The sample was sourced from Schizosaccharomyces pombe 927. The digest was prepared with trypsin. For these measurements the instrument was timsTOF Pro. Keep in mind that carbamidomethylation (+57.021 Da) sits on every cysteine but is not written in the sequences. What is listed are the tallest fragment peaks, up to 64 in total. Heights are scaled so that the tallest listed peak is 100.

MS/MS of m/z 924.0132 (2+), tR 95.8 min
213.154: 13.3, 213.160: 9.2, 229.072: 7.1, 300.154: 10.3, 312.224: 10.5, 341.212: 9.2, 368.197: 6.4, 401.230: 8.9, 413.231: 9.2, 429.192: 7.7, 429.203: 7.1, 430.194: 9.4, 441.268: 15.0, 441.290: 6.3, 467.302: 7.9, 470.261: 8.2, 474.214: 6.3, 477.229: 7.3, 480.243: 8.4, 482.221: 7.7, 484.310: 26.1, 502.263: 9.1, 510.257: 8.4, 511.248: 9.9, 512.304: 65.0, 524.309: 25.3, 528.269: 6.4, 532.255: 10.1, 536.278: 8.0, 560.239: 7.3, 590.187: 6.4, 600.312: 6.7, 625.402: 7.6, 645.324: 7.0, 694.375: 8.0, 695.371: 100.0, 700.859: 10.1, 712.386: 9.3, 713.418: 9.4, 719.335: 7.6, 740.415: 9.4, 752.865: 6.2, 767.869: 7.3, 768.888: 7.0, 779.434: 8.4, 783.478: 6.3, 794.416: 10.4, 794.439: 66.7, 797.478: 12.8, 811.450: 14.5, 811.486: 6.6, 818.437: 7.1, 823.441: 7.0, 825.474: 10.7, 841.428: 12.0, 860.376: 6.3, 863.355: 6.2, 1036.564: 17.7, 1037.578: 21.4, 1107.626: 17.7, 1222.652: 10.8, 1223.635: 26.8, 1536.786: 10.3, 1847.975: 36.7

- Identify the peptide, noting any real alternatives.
  VLVEALDALEVGNYTIK
P(correct): 0.99

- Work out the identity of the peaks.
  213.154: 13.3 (?), 213.160: 9.2 (b(2)), 229.072: 7.1 (?), 300.154: 10.3 (internal-VEA), 312.224: 10.5 (b(3)), 341.212: 9.2 (?), 368.197: 6.4 (?), 401.230: 8.9 (?), 413.231: 9.2 (?), 429.192: 7.7 (?), 429.203: 7.1 (?), 430.194: 9.4 (?), 441.268: 15.0 (b(4)), 441.290: 6.3 (?), 467.302: 7.9 (?), 470.261: 8.2 (?), 474.214: 6.3 (?), 477.229: 7.3 (?), 480.243: 8.4 (?), 482.221: 7.7 (?), 484.310: 26.1 (a(5)), 502.263: 9.1 (?), 510.257: 8.4 (?), 511.248: 9.9 (?), 512.304: 65.0 (b(5)), 524.309: 25.3 (y(4)), 528.269: 6.4 (?), 532.255: 10.1 (?), 536.278: 8.0 (?), 560.239: 7.3 (?), 590.187: 6.4 (?), 600.312: 6.7 (?), 625.402: 7.6 (b(6)), 645.324: 7.0 (?), 694.375: 8.0 (?), 695.371: 100.0 (y(6)), 700.859: 10.1 (?), 712.386: 9.3 (?), 713.418: 9.4 (?), 719.335: 7.6 (?), 740.415: 9.4 (b(7)), 752.865: 6.2 (?), 767.869: 7.3 (?), 768.888: 7.0 (?), 779.434: 8.4 (?), 783.478: 6.3 (?), 794.416: 10.4 (?), 794.439: 66.7 (y(7)), 797.478: 12.8 (?), 811.450: 14.5 (b(8)), 811.486: 6.6 (?), 818.437: 7.1 (?), 823.441: 7.0 (?), 825.474: 10.7 (?), 841.428: 12.0 (?), 860.376: 6.3 (?), 863.355: 6.2 (?), 1036.564: 17.7 (y(9)), 1037.578: 21.4 (?), 1107.626: 17.7 (y(10)), 1222.652: 10.8 (y(11)), 1223.635: 26.8 (?), 1536.786: 10.3 (?), 1847.975: 36.7 (?)

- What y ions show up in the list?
  y4, y6, y7, y9, y10 and y11.

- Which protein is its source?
  Histidine--tRNA ligase, mitochondrial (hts1, O43011), residues 227 to 243.

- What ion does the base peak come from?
  mz=695.371; ion=y(6); description=the last 6 residues (GNYTIK), charge 1+

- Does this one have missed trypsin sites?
  None were missed.